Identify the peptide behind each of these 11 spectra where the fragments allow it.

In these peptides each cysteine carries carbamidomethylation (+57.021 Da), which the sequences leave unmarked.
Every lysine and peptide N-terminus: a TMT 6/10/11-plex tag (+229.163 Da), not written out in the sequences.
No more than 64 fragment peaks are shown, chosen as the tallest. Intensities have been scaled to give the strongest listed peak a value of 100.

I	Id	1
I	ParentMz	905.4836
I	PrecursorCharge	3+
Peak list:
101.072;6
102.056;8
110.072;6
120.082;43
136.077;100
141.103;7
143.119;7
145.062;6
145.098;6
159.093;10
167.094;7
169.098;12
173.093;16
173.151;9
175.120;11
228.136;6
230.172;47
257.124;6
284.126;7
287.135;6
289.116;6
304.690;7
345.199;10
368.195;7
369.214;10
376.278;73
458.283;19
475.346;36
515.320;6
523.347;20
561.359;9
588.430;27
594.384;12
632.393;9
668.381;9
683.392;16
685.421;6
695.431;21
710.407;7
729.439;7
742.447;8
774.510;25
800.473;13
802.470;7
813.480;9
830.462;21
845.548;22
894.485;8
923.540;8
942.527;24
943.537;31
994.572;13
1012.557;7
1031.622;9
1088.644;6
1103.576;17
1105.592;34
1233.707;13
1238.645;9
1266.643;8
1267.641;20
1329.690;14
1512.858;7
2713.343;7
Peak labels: 101.072 immonium Q, 120.082 immonium F, 136.077 immonium Y, 141.103 int(PA-CO), 145.098 int(TA-CO), 169.098 int(PA), 173.093 int(TA), 230.172 intact tag, 287.135 int(ASQ), 345.199 b1, 376.278 y1, 458.283 b2, 523.347 y2, 594.384 y3, 683.392 b5, 695.431 y4, 802.470 a6, 830.462 b6, 923.540 y6, 943.537 b7, 994.572 y7, 1103.576 b8, 1238.645 a9, 1266.643 b9
Candidates:
* DIPAGFLCYPASQAADITAFK [0.99]
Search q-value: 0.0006 | Species: Cupriavidus necator | Observed mass: 2713.429 Da

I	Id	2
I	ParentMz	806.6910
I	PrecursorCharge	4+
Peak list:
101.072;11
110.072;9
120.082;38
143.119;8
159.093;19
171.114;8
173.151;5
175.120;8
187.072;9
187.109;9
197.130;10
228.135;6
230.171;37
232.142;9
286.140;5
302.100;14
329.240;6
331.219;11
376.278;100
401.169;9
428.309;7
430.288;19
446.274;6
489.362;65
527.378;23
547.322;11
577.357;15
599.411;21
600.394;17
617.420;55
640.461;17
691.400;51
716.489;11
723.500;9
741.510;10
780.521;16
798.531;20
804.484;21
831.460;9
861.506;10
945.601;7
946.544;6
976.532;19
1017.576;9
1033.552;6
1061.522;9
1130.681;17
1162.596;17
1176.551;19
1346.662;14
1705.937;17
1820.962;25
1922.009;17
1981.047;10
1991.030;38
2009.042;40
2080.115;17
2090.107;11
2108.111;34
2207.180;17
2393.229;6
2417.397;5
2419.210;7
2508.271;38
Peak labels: 101.072 immonium Q, 120.082 immonium F, 143.119 int(IG-CO), 159.093 immonium W, 171.114 int(IG), 187.072 int(GE), 187.109 int(SV), 228.135 int(NI), 230.171 intact tag, 286.140 int(IGD), 302.100 int(DGE), 331.219 b1, 376.278 y1, 401.169 int(VADD), 430.288 b2, 489.362 y2, 577.357 b3, 599.411 y3-H2O, 600.394 y3-NH3, 617.420 y3, 691.400 b4, 716.489 y4, 804.484 b5, 861.506 b6, 946.544 y6, 976.532 b7, 1017.576 y7, 1033.552 b8, 1162.596 b9, 1705.937 b11, 1820.962 b12, 1922.009 b13, 1981.047 a14, 1991.030 b14-H2O, 2009.042 b14, 2080.115 a15, 2090.107 b15-H2O, 2108.111 b15, 2207.180 b16, 2393.229 b18, 2508.271 b19
Candidates:
* TVFNIGDGEWKDTSVVADDVQIK [0.99]
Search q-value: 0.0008 | Species: Cupriavidus necator | Observed mass: 3222.735 Da

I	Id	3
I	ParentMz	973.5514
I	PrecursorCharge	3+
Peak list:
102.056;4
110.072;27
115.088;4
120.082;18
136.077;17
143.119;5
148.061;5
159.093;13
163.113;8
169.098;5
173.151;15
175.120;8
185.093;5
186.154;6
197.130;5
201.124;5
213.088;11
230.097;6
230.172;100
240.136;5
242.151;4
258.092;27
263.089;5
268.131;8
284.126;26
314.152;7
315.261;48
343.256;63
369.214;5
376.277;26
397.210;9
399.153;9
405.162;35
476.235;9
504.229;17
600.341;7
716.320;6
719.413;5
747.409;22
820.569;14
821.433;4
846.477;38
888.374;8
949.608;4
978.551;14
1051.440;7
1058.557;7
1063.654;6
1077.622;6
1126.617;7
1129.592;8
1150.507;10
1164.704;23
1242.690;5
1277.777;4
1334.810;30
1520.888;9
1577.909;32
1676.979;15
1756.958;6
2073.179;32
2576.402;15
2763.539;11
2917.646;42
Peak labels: 102.056 immonium E, 120.082 immonium F, 159.093 immonium W, 185.093 int(PD-CO), 197.130 int(VP), 213.088 int(PD), 230.097 int(PC-CO), 230.172 intact tag, 258.092 int(PC), 284.126 int(PDA), 315.261 a1, 343.256 b1, 376.277 y1, 397.210 int(PDAL), 405.162 int(PCF), 504.229 int(PCFV), 600.341 b3, 719.413 a4, 747.409 b4, 820.569 y3, 846.477 b5, 949.608 y4, 1058.557 b7, 1063.654 y5, 1077.622 y16-H2O^2+, 1129.592 b8, 1164.704 y6, 1242.690 b9, 1277.777 y7, 1334.810 y8, 1520.888 y9, 1577.909 y10, 1676.979 y11, 2073.179 y15, 2576.402 y19
Candidates:
* IPCFVPDALVGWGITNESKK [0.99]
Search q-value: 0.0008 | Species: Cupriavidus necator | Observed mass: 2917.632 Da

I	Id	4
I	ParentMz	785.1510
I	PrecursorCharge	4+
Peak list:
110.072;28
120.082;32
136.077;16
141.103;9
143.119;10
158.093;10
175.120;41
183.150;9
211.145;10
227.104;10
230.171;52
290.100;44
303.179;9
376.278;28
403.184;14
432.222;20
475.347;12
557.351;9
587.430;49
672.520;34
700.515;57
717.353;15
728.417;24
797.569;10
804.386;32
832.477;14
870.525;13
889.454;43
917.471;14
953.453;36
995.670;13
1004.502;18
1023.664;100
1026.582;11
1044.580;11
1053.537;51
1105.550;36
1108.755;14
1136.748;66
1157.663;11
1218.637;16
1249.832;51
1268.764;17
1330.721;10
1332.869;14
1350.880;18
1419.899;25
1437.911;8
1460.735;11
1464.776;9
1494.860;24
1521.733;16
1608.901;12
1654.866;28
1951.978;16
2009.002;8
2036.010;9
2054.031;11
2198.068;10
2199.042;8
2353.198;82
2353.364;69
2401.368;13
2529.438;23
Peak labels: 110.072 immonium H, 120.082 immonium F, 136.077 immonium Y, 158.093 y1-NH3, 175.120 y1, 230.171 intact tag, 557.351 b3, 728.417 b5, 889.454 y8-CH4SO, 953.453 y8, 1026.582 b8, 1464.776 b12, 2054.031 b18-H2O
Candidates:
* LVDNGIQGMLGHFNSGTTIPASM[+15.9949]VYNR [0.90]
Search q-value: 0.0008 | Species: Cupriavidus necator | Observed mass: 3136.575 Da

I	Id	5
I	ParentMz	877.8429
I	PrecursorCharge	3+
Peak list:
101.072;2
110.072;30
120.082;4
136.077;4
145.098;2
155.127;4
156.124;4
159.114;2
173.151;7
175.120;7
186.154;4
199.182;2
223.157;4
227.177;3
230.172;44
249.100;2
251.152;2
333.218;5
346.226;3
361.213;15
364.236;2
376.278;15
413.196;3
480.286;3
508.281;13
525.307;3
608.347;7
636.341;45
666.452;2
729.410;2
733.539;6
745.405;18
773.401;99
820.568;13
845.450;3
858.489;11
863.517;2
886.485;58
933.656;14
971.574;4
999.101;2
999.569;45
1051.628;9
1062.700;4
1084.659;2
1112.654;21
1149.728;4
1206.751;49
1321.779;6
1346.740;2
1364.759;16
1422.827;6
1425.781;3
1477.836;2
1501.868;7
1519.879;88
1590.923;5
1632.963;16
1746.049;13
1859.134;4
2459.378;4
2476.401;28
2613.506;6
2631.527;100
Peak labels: 101.072 immonium Q, 110.072 immonium H, 120.082 immonium F, 199.182 int(IL-CO), 223.157 int(HI-CO), 227.177 int(IL), 230.172 intact tag, 251.152 int(HI), 333.218 a1, 361.213 b1, 364.236 int(HIL), 376.278 y1, 413.196 int(FQH), 480.286 a2, 508.281 b2, 608.347 a3, 636.341 b3, 733.539 y2, 745.405 a4, 773.401 b4, 820.568 y3, 858.489 a5, 886.485 b5, 933.656 y4, 971.574 a6, 999.569 b6, 1062.700 y5, 1084.659 a7, 1112.654 b7, 1149.728 y6, 1206.751 y7, 1321.779 y8, 1422.827 y9, 1425.781 b10, 1501.868 y10-H2O, 1519.879 y10, 1632.963 y11, 1746.049 y12, 1859.134 y13, 2631.527 p
Candidates:
* MFQHILLPTDGSELSKK [0.99]
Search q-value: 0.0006 | Species: Cupriavidus necator | Observed mass: 2630.507 Da

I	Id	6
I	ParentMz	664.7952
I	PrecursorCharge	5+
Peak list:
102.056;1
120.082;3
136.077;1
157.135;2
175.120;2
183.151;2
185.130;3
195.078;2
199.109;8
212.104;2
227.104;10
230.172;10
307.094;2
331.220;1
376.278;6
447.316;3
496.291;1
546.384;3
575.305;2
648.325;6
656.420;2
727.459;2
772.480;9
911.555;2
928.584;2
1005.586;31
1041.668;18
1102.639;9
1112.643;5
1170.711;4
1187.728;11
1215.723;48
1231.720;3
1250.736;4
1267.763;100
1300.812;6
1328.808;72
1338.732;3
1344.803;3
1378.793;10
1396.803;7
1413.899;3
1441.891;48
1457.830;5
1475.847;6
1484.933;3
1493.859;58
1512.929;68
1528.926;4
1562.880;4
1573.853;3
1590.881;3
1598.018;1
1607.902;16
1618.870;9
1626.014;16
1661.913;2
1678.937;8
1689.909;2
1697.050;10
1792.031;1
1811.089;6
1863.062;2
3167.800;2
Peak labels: 102.056 immonium E, 157.135 int(LA-CO), 185.130 int(LA), 199.109 int(PE-CO), 212.104 int(NP), 227.104 int(PE), 230.172 intact tag, 331.220 b1, 376.278 y1, 447.316 y2, 496.291 int(PEIR), 546.384 y3, 648.325 b4, 772.480 y5, 911.555 y6-NH3, 928.584 y6, 1005.586 b5, 1041.668 y7, 1170.711 y8, 1231.720 b7, 1250.736 y9-NH3, 1267.763 y9, 1344.803 b8, 1378.793 y10-H2O, 1396.803 y10, 1475.847 y11-H2O, 1493.859 y11, 1528.926 b10, 1590.881 y12-NH3, 1607.902 y12, 1661.913 y13-NH3, 1678.937 y13, 1792.031 y14, 1863.062 y15
Candidates:
* TMADKP[+15.9949]IILALANPEPEIRPEVAK [0.50]
* TMADKPIILALANP[+15.9949]EPEIRPEVAK [0.35]
* TM[+15.9949]ADKPIILALANPEPEIRPEVAK [0.05]
Species: Cupriavidus necator | Observed mass: 3318.940 Da

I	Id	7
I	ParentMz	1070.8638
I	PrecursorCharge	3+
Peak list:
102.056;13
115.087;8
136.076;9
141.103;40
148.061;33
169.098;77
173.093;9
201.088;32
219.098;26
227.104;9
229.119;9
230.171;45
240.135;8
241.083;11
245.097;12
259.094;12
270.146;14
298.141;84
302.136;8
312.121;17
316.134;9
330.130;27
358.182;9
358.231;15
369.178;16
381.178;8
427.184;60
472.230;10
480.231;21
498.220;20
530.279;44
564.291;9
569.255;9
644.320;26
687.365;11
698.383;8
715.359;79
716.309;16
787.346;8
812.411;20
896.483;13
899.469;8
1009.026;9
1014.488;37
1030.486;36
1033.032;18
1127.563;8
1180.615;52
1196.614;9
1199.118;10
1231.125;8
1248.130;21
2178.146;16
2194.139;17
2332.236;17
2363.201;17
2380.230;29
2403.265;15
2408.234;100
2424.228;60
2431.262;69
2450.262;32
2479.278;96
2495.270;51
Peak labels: 102.056 immonium E, 148.061 y1, 201.088 y2-H2O, 219.098 y2, 230.171 intact tag, 240.135 int(APA), 298.141 int(EAP), 302.136 int(TEA), 312.121 int(AEE-H2O), 316.134 int(APM[+15.9949]), 330.130 int(AEE), 358.231 b1, 369.178 int(EAPA), 427.184 int(PAEE), 498.220 int(PAEEA), 530.279 b3, 569.255 int(PAEEAA), 644.320 b4, 687.365 a5, 715.359 b5, 716.309 y7, 787.346 y8, 812.411 b6, 1030.486 b8, 1248.130 b21^2+, 2194.139 b18, 2424.228 b20, 2431.262 b21-CH4SO, 2495.270 b21
Candidates:
* QGDNAPM[+15.9949]ALVELVDRPEITEAPAEEAAE [0.85]
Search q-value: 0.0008 | Species: Cupriavidus necator | Observed mass: 3209.570 Da

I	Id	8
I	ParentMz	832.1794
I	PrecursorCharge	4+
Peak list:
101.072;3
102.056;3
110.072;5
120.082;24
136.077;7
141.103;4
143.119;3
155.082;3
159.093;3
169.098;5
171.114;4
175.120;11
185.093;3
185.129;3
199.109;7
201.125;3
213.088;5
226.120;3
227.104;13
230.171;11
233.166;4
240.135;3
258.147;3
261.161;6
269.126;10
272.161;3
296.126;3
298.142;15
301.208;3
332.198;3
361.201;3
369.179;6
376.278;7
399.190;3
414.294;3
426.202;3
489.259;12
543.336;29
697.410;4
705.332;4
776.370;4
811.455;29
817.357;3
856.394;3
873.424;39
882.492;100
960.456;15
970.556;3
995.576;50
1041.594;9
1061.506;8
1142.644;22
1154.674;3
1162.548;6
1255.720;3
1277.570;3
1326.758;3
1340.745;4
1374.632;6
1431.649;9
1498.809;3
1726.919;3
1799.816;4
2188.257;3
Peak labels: 101.072 immonium Q, 102.056 immonium E, 120.082 immonium F, 141.103 int(PA-CO), 143.119 int(AV-CO), 155.082 int(PG), 159.093 immonium W, 169.098 int(PA), 171.114 int(AV), 175.120 y1, 185.093 int(SP), 185.129 int(AL), 199.109 int(TP), 201.125 int(VT), 213.088 int(PD), 226.120 int(AGP), 227.104 int(EP), 230.171 intact tag, 233.166 int(LF-CO), 261.161 int(LF), 269.126 int(PGN), 272.161 int(AVT), 298.142 int(PEA), 301.208 b1, 332.198 int(ALF), 361.201 y2, 369.179 int(PEAA), 399.190 int(TPEA), 414.294 b2, 426.202 int(PEAAG), 489.259 y3, 543.336 b3, 697.410 b5, 705.332 y5, 776.370 y6, 811.455 b6, 856.394 y7-NH3, 873.424 y7, 882.492 b7, 960.456 y8, 995.576 b8, 1061.506 y9, 1142.644 b9, 1162.548 y10, 1255.720 b10, 1277.570 y11, 1326.758 b11, 1374.632 y12, 1431.649 y13, 1799.816 y17
Candidates:
* ALEPGNALFLAVTPEAAGPDTTSPATDQWR [0.99]
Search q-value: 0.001 | Species: Cupriavidus necator | Observed mass: 3324.688 Da

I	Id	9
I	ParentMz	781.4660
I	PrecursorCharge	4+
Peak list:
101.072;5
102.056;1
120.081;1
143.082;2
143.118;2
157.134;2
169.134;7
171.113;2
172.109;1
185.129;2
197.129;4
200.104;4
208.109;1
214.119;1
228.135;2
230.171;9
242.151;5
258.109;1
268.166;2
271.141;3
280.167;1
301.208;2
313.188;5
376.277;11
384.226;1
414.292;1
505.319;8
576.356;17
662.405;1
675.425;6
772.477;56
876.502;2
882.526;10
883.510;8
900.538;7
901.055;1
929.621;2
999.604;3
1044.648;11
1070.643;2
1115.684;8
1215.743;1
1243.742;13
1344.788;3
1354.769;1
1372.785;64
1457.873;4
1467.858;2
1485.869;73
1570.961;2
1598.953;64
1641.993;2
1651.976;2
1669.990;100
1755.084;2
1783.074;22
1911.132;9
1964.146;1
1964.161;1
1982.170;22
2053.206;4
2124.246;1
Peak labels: 101.072 immonium Q, 102.056 immonium E, 143.082 int(AA), 143.118 int(AV-CO), 157.134 int(LA-CO), 169.134 int(PV-CO), 171.113 int(AV), 172.109 int(AQ-CO), 185.129 int(LA), 197.129 int(PV), 200.104 int(AQ), 214.119 int(AAA), 228.135 int(VQ), 230.171 intact tag, 242.151 int(IQ), 258.109 int(QE), 268.166 int(PVA), 271.141 int(QAA), 280.167 y3-NH3^2+, 301.208 b1, 313.188 int(AIQ), 376.277 y1, 384.226 int(AIQA), 414.292 b2, 505.319 y2, 576.356 y3, 675.425 y4, 772.477 y5, 882.526 y6-H2O, 883.510 y6-NH3, 900.538 y6, 929.621 b5, 999.604 y7, 1044.648 b6, 1070.643 y8, 1115.684 b7, 1215.743 a8, 1243.742 b8, 1344.788 a9, 1354.769 b9-H2O, 1372.785 b9, 1457.873 a10, 1467.858 b10-H2O, 1485.869 b10, 1570.961 a11, 1598.953 b11, 1641.993 a12, 1651.976 b12-H2O, 1669.990 b12, 1755.084 a13, 1783.074 b13, 1911.132 b14, 1964.161 b15-H2O, 1982.170 b15, 2053.206 b16, 2124.246 b17
Candidates:
* ALSAKDAQELLAIQAAAVQPVAEK [0.99]
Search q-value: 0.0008 | Species: Cupriavidus necator | Observed mass: 3121.835 Da

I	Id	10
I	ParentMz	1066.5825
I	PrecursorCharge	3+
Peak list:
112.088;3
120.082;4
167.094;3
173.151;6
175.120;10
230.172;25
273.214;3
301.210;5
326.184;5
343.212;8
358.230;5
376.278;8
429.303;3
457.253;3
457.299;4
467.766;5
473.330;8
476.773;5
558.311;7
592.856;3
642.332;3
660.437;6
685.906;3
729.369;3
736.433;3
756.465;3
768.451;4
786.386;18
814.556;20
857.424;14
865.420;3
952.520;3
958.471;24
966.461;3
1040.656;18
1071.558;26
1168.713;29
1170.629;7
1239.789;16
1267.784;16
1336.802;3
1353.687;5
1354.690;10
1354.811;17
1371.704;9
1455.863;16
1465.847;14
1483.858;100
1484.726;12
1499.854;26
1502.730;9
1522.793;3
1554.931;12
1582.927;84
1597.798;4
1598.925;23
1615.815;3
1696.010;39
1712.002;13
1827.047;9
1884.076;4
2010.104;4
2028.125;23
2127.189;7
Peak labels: 112.088 immonium R-NH3, 175.120 y1, 230.172 intact tag, 273.214 a1, 301.210 b1, 326.184 y3-NH3, 343.212 y3, 358.230 b2, 429.303 a3, 457.253 y4, 457.299 b3, 642.332 y6, 729.369 y7, 786.386 y8, 814.556 b4, 857.424 y9, 958.471 y10, 1040.656 b6, 1071.558 y11, 1168.713 b7, 1170.629 y12, 1239.789 a8, 1267.784 b8, 1336.802 b9-H2O, 1354.811 b9, 1455.863 a10, 1465.847 b10-H2O, 1483.858 b10, 1484.726 y15-H2O, 1502.730 y15, 1554.931 a11, 1582.927 b11, 1597.798 y16-H2O, 1615.815 y16, 1696.010 b12, 2010.104 b15-H2O, 2028.125 b15, 2127.189 b16
Candidates:
* AGVKPEQVSEVIM[+15.9949]GQVLTAGSGQNPAR [0.99]
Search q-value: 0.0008 | Species: Cupriavidus necator | Observed mass: 3196.726 Da

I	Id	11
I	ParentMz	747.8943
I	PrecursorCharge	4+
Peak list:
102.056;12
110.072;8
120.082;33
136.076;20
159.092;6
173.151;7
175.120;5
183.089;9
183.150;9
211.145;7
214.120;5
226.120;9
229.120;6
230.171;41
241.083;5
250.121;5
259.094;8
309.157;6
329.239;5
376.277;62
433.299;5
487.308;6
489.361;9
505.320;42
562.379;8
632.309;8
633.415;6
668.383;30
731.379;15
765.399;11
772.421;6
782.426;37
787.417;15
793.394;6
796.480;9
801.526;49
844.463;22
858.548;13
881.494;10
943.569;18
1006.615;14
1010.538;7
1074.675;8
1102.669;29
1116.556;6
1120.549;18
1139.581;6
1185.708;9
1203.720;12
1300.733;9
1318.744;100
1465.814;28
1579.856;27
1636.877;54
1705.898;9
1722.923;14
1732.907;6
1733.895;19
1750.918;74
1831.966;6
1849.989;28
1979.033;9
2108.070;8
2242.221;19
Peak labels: 102.056 immonium E, 120.082 immonium F, 136.076 immonium Y, 214.120 int(NV), 229.120 int(VE), 230.171 intact tag, 241.083 int(EE-H2O), 259.094 int(EE), 329.239 b1, 376.277 y1, 487.308 y2-H2O, 505.320 y2, 668.383 y3, 765.399 y4-NH3, 782.426 y4, 801.526 b3, 858.548 b4, 881.494 y5, 1010.538 y6, 1074.675 a6, 1102.669 b6, 1139.581 y7, 1185.708 b7-H2O, 1203.720 b7, 1300.733 b8-H2O, 1318.744 b8, 1465.814 b9, 1579.856 b10, 1636.877 b11, 1722.923 a12, 1732.907 b12-H2O, 1733.895 b12-NH3, 1750.918 b12, 1831.966 b13-H2O, 1849.989 b13, 1979.033 b14, 2108.070 b15
Candidates:
* VKDGPFTDFNGNVEEVNYEK [0.99]
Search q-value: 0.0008 | Species: Cupriavidus necator | Observed mass: 2987.548 Da

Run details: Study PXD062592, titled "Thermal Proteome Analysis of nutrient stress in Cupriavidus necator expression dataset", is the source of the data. The sample is from Cupriavidus necator H16. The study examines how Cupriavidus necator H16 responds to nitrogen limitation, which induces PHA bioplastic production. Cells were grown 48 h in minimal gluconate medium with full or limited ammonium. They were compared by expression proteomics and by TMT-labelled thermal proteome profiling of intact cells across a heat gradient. The digest was prepared with trypsin. Tandem mass spectra were obtained on Q Exactive. Peaks come from MaxQuant's processed lists, in which most multiply charged fragments are given as 1+.